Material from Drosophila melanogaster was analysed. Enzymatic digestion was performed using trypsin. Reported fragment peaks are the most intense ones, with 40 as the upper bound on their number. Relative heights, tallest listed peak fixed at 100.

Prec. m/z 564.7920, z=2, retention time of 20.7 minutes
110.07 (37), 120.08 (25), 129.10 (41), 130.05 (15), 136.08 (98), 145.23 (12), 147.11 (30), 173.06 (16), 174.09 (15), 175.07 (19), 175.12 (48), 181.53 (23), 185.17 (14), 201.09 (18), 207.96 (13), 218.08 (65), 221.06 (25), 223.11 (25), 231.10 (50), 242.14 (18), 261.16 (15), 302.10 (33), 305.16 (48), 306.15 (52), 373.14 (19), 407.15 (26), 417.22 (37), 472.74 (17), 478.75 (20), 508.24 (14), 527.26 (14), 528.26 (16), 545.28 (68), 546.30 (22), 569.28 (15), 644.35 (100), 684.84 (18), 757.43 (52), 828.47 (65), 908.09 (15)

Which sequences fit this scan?
- DGQALVQAGNR - very strong

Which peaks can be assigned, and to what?
y1 at 175.12 | y4 at 417.22 | y5 at 545.28 | y6 at 644.35 | y7 at 757.43 | y8 at 828.47 | b2 at 173.06 | y5-NH3 at 528.26

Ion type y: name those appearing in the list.
y1, y4, y5, y6, y7 and y8.